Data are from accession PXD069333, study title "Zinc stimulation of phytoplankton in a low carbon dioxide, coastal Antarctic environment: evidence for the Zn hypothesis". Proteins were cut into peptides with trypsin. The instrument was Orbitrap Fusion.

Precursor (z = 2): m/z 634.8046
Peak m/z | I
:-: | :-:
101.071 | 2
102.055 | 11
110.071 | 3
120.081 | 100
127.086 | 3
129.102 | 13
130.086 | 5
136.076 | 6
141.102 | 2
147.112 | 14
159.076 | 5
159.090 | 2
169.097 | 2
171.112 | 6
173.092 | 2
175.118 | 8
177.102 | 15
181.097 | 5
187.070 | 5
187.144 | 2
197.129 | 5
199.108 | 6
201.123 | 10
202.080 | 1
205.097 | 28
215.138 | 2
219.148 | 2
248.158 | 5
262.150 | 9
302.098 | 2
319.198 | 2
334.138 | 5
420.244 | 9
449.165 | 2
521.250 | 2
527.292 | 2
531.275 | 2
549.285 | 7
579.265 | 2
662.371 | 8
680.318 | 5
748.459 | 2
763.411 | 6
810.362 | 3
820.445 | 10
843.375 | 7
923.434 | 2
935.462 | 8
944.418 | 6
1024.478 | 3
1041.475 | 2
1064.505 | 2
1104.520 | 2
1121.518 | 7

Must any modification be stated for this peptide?
Modifications to report: none.

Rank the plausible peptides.
FGEDGTIETATK
Confidence in the match: confident

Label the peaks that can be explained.
immonium E (102.06), immonium F (120.08), y1-H2O (129.10), y1-NH3 (130.09), y1 (147.11), int GT (159.08), int TA (173.09), a2 (177.10), int GE (187.07), int TI-CO (187.14), int TI-H2O (197.13), b2 (205.10), int TI (215.14), y2 (248.16), int GED (302.10), y3 (319.20), b3 (334.14), y4 (420.24), b4 (449.17), y5-H2O (531.28), y5 (549.29), y6 (662.37), y7 (763.41), y8 (820.45), y9 (935.46), y10 (1064.51), y11 (1121.52)

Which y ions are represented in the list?
y1, y2, y3, y4, y5, y6, y7, y8, y9, y10 and y11.